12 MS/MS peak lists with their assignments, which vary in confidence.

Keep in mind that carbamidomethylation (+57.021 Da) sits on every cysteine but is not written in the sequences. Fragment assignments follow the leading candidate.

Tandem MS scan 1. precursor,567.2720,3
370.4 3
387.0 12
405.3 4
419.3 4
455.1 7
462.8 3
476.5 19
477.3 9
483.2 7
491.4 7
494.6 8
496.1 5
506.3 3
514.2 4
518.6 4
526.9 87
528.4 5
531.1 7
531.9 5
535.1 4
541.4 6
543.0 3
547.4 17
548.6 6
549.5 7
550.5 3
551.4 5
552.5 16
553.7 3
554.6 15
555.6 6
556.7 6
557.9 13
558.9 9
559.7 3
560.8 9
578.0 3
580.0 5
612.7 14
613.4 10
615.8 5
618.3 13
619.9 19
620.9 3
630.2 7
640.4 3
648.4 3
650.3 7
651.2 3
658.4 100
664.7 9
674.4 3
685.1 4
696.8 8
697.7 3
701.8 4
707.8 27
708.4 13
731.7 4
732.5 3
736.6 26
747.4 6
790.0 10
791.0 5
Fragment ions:
  405.3 y3
  476.5 y4 or b7++
  547.4 y5
  548.6 y5 13C
  612.7 b10++
  618.3 y6
  674.4 b5
  747.4 y7
Call: YRKPEYDEAAATER via the M+1 peak
ID confidence: 99%
Calculated monoisotopic mass: 1697.8009 Da | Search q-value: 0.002 | Source protein: tRNA (guanine-N(7)-)-methyltransferase non-catalytic subunit (CHLRE_08g374800v5, A0A2K3DHL4) | Precursor neutral mass: 1698.794 Da (M+1 peak) | Order taken from the database: Y1-E5, Y6-D7, T12-R14

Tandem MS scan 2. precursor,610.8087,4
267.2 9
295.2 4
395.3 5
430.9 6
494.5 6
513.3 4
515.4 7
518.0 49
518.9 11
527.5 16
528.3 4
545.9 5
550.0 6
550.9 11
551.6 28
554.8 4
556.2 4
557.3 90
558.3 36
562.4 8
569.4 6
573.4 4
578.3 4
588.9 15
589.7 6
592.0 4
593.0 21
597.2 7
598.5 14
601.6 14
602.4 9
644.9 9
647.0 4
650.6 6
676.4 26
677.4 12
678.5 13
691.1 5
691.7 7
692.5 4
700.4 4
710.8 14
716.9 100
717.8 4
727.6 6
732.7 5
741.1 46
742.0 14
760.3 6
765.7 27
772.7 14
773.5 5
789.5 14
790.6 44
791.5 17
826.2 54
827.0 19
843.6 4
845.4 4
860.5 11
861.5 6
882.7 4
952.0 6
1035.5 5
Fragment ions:
  527.5 b13+++
  562.4 y6
  588.9 b15+++
  676.4 y7
  677.4 y7 13C
  700.4 y14++
  741.1 b12++
  789.5 y8
  790.6 b13++
  826.2 b14++
  860.5 y9
  861.5 y9 13C
Call: CWHGRQNTLLDVVAINDSGGVK via the M+1 peak
ID confidence: 85%
Runners-up: something unlisted (confidence 15%)
Calculated monoisotopic mass: 2438.2125 Da | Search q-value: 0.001 | Source protein: Glyceraldehyde-3-phosphate dehydrogenase A, chloroplastic (GAPA, P50362) | Precursor neutral mass: 2439.206 Da (M+1 peak) | Order taken from the database: C1-T8, L9-V12, D17-K22

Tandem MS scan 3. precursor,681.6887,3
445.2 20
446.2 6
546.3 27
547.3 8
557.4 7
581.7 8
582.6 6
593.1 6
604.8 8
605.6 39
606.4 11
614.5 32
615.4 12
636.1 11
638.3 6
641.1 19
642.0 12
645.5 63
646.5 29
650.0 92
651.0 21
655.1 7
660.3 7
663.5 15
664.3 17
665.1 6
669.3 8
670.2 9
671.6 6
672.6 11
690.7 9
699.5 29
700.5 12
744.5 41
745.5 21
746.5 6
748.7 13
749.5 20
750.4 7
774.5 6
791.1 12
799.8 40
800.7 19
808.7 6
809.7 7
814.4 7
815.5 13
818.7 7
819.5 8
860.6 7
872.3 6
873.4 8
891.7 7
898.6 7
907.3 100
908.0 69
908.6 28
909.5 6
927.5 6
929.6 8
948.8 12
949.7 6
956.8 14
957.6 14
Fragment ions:
  445.2 y4
  446.2 y4 13C
  546.3 y5
  547.3 y5 13C
  557.4 b9++
  614.5 b10++
  645.5 y6
  646.5 y6 13C
  650.0 b11++
  699.5 b12++
  744.5 y7
  745.5 y7 13C
  799.8 b14++
  814.4 b6
  815.5 y8
  891.7 y16++
  927.5 b7
  929.6 y9
Call: M[Oxidation]LFDKYIDANAVVTGLQK via the M+1 peak
ID confidence: 98%
Calculated monoisotopic mass: 2041.0554 Da | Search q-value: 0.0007 | Source protein: Phosphate acetyltransferase (CHLRE_17g699000v5, A0A2K3CNT9) | Precursor neutral mass: 2042.044 Da (M+1 peak) | Order taken from the database: M1-L2, F3-Y6, D8-A9, G15-K18

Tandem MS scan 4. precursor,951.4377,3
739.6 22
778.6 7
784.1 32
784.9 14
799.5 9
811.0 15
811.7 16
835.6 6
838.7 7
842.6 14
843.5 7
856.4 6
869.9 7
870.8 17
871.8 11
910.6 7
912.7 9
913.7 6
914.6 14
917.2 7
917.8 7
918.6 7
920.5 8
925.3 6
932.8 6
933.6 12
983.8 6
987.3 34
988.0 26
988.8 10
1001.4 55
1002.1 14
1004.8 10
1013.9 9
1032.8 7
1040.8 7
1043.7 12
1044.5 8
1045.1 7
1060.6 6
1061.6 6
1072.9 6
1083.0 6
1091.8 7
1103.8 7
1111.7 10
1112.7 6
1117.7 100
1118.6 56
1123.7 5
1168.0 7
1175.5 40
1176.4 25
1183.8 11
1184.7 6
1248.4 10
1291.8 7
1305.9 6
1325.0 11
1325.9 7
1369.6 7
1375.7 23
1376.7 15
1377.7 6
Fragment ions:
  799.5 y7
  870.8 b15++
  912.7 y8
  913.7 y8 13C
  920.5 y16++
  1103.8 y20++
  1111.7 y10
  1112.7 y10 13C
  1183.8 y21++
  1248.4 y22++
  1325.0 b23++
  1369.6 b12
Call: DQLECGATHDELWNAAQLEMVHVGK via the M+1 peak
ID confidence: 99%
Calculated monoisotopic mass: 2850.3065 Da | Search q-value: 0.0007 | Source protein: Deoxyribodipyrimidine photo-lyase (PHR2, Q9XHE2) | Precursor neutral mass: 2851.291 Da (M+1 peak) | Order taken from the database: D1-L3, G6-H9, D10-L12, W13-A15, A16-Q17, E19-V23, G24-K25

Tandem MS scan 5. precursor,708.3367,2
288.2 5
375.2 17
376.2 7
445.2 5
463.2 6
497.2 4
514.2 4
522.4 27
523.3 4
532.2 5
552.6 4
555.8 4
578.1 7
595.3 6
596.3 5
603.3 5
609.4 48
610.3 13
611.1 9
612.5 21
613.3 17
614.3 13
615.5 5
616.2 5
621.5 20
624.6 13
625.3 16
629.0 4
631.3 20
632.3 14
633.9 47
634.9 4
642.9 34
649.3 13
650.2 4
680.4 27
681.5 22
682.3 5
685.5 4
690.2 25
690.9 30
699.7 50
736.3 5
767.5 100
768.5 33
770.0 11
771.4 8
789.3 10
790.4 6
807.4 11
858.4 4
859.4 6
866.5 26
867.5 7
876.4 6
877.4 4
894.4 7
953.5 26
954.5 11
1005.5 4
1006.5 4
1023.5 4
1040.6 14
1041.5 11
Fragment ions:
  288.2 y2
  375.2 y3
  376.2 b4
  445.2 b5-H2O
  463.2 b5
  522.4 y4
  523.3 y4 13C
  532.2 b6-H2O
  609.4 y5
  610.3 y5 13C
  612.5 y12-H2O++
  621.5 y12++
  631.3 b7-H2O
  642.9 b13++
  649.3 b7
  650.2 b7 13C
  680.4 y6
  699.7 p-H2O++
  736.3 b8
  767.5 y7
  768.5 y7 13C
  789.3 b9-H2O
  807.4 b9
  866.5 y8
  867.5 y8 13C
  876.4 b10-H2O
  894.4 b10
  953.5 y9
  954.5 y9 13C
  1040.6 y10
Call: SSSNSSVSASFSRL
ID confidence: 99%
Calculated monoisotopic mass: 1414.6688 Da | Precursor neutral mass: 1414.659 Da | Order taken from the database: S3-N4

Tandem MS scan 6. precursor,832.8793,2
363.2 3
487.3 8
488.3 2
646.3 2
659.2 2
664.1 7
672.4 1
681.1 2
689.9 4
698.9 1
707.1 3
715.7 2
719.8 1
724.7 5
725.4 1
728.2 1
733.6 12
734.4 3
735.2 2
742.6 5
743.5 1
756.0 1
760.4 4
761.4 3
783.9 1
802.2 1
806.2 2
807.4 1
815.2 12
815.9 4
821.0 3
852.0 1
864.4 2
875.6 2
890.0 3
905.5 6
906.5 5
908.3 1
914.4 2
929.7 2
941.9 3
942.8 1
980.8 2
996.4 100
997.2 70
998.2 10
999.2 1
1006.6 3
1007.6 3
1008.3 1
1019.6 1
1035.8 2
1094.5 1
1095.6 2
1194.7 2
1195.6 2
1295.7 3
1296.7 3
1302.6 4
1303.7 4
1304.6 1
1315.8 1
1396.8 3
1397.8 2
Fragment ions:
  363.2 b3
  659.2 y6
  733.6 b13-H2O++
  760.4 y7
  905.5 b7
  1006.6 b8
  1295.7 b11
  1296.7 b11 13C
  1302.6 y11
  1396.8 b12
  1397.8 b12 13C
Call: KAYPWCVTSTTTSY
ID confidence: 90%
Calculated monoisotopic mass: 1663.7552 Da | Source protein: Uncharacterized protein (CHLRE_08g368850v5, A8J460) | Precursor neutral mass: 1663.744 Da | Order taken from the database: K1-Y3, P4-V7, S9-T11, S13-Y14

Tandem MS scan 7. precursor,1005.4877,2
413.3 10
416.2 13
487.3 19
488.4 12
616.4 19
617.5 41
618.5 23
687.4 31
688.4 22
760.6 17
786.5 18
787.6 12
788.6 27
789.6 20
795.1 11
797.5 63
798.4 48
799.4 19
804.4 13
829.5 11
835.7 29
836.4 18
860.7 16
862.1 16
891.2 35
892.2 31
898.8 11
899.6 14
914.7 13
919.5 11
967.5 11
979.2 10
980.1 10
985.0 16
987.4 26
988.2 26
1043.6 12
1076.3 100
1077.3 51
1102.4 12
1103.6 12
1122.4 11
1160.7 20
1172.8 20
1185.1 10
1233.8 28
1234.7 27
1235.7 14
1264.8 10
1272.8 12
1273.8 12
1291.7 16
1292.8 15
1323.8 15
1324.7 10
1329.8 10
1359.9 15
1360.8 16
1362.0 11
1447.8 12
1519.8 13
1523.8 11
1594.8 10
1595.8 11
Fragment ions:
  416.2 y3
  487.3 y4
  616.4 y5
  687.4 y6
  786.5 y7
  787.6 y7 13C
  919.5 y17++
  967.5 b10
  1043.6 y9
  1273.8 y11
  1323.8 b13
  1324.7 b13 13C
  1360.8 y12
  1362.0 y12 13C
  1447.8 y13
  1523.8 b15
  1594.8 b16
  1595.8 b16 13C
Call: ATTSTTSSTQ[Deamidated]EQVAEALQR
ID confidence: 90%
Calculated monoisotopic mass: 2008.9549 Da | Source protein: RAP domain-containing protein (CHLRE_04g223150v5, A0A2K3DUD3) | Precursor neutral mass: 2008.961 Da | Order taken from the database: A1-T2, T3-T6, T9-Q10, E11-Q12, L17-R19

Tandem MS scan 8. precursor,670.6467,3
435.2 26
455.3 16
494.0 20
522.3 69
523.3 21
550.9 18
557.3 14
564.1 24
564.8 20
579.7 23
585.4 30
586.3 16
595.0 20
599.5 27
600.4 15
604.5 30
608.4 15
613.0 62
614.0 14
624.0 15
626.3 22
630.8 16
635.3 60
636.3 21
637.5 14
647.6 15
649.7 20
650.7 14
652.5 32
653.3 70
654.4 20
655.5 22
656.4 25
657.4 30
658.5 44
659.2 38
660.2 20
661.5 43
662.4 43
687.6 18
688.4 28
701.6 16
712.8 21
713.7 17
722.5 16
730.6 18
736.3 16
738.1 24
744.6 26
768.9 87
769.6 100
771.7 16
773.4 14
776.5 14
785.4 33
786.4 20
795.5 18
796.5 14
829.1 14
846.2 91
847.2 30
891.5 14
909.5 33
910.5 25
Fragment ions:
  435.2 y4
  455.3 y8++ or b4-NH3
  522.3 y5
  523.3 y5 13C
  550.9 b9++
  585.4 b5
  613.0 y10++
  635.3 y6
  636.3 y6 13C
  656.4 b6
  712.8 y12++
  744.6 b12++
  769.6 y13++
  785.4 b7
  786.4 b7 13C
  795.5 y7
  891.5 y15++
  909.5 y8
Call: VKEDIAEWENCLSSNSK via the M+1 peak
ID confidence: 99%
Calculated monoisotopic mass: 2007.9208 Da | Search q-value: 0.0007 | Source protein: Sulfotransferase (CHLRE_09g387250v5, A8IZI4) | Precursor neutral mass: 2008.918 Da (M+1 peak) | Order taken from the database: V1-K2, E3-D4, W8-E9, S14-K17

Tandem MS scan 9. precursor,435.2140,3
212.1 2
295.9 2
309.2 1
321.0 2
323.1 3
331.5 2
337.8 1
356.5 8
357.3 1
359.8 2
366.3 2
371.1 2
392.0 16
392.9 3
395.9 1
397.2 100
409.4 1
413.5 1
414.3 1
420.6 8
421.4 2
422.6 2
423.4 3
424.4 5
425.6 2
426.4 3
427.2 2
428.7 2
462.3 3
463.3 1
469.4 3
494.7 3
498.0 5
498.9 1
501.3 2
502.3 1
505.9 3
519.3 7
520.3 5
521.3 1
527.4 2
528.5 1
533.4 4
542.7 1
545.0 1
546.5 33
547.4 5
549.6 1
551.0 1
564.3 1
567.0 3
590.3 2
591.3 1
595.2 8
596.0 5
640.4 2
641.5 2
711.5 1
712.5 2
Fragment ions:
  212.1 b3
  392.0 y7++ or y3-NH3
  397.2 y12+++
  469.4 y9++
  498.0 y10++
  546.5 y11++
  595.2 y12++
Call: GGPPGPGYGPGPHR via the M+1 peak
ID confidence: 99%
Calculated monoisotopic mass: 1301.6265 Da | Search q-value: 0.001 | Source protein: RRM domain-containing protein (CHLRE_07g330300v5, A0A2K3DJU4) | Precursor neutral mass: 1302.620 Da (M+1 peak) | Order taken from the database: P6-R14

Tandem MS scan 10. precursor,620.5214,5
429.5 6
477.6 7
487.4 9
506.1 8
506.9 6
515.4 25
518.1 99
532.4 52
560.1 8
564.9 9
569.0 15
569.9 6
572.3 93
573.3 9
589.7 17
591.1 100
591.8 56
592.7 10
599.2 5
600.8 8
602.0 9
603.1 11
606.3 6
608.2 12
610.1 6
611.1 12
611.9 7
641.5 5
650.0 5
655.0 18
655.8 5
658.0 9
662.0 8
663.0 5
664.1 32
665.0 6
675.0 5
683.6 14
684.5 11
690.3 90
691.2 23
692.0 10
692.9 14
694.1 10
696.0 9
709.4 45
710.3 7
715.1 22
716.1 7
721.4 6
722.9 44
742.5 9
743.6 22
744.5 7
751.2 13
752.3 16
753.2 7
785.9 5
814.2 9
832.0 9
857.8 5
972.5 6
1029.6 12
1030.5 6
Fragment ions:
  515.4 b10++
  572.3 y15+++
  591.1 y16+++
  641.5 y5
  664.1 b13++
  690.3 y19+++
  709.4 y20+++
  715.1 y12++
  742.5 b7
  743.6 y13++
  752.3 y21+++ or y6-H2O
  857.8 y15++
  972.5 b9
  1029.6 b10
  1030.5 b10 13C
Call: AAHDFSLTEGPLSGPMGPLPHTLEPQLRK via the M+2 peak
ID confidence: 85%
Runners-up: something unlisted (confidence 15%)
Calculated monoisotopic mass: 3095.5862 Da | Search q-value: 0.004 | Source protein: Ribosome assembly factor mrt4 (CHLRE_06g261700v5, A0A2K3DMS1) | Precursor neutral mass: 3097.571 Da (M+2 peak) | Order taken from the database: A1-L7, T8-E9, P11-S13, P15-M16, P18-E24, P25-K29

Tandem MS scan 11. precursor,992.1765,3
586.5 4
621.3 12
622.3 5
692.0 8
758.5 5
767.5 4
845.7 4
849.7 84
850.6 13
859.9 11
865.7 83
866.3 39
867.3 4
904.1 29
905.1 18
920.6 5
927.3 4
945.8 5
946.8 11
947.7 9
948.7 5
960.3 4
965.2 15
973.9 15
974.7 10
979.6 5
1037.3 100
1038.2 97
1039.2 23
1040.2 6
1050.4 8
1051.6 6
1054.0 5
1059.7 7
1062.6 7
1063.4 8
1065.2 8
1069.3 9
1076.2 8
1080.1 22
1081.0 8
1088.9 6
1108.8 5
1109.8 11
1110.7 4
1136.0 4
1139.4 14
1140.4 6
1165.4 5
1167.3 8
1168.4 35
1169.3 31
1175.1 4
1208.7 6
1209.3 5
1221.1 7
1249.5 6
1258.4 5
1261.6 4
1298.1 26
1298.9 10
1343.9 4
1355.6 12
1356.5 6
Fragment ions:
  586.5 y5
  758.5 y7
  845.7 y15++
  865.7 y24+++
  904.1 y25+++
  1139.4 y21++
  1168.4 b11-NH3
  1169.3 b11-NH3 13C
  1298.1 y24++
  1343.9 b25++
  1355.6 y25++
Call: TYDPGYTNTTAVISRISFIDGDKGILR via the M+1 peak
ID confidence: 70%
Runners-up: TYDPGYTN[Deamidated]TTAVISRISFIDGDKGILR (confidence 10%); something unlisted (confidence 20%)
Precursor neutral mass: 2973.508 Da (M+1 peak)

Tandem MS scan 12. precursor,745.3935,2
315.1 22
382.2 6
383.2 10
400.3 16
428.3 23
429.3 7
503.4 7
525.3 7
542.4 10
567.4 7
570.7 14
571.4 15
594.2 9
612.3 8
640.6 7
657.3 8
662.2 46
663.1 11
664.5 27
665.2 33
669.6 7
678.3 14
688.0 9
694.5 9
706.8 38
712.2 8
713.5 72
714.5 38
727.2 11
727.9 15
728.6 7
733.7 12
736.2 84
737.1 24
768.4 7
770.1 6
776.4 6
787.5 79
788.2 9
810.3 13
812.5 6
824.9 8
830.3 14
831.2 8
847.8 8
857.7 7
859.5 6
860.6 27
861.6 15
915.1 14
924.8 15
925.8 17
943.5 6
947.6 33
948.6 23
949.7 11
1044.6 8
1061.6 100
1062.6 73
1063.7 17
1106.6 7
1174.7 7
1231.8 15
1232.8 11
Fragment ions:
  315.1 b3
  400.3 a4
  428.3 b4
  429.3 b4 13C
  503.4 y5
  525.3 b5-NH3
  542.4 b5
  612.3 b6-NH3
  665.2 y13++
  713.5 y7
  714.5 y7 13C
  736.2 p-H2O++
  776.4 b7
  860.6 y8
  861.6 y8 13C
  947.6 y9
  948.6 y9 13C
  1044.6 y10-NH3
  1061.6 y10
  1062.6 y10 13C
  1174.7 y11
  1231.8 y12
  1232.8 y12 13C
Call: CPGINSFPLTAALK via the M+1 peak
ID confidence: 99%
Calculated monoisotopic mass: 1487.7806 Da | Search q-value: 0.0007 | Source protein: Pherophorin domain-containing protein (CHLRE_06g263700v5, A0A2K3DMU5) | Precursor neutral mass: 1488.772 Da (M+1 peak) | Order taken from the database: P8-L9, T10-K14

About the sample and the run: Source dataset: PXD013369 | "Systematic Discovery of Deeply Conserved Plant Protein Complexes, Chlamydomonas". Sample source (organism): Chlamydomonas reinhardtii. Sample details: run type: fraction series; strain: UTEX 2337 (cell wall-less); material: whole cells; extract: nuclear extract (CelLytic PN kit); method: size exclusion fractionation (BioSep-SEC-s4000), Orbitrap Fusion; fraction: 34. Digested with trypsin. MS2 resolution: low (0.5 m/z tolerance).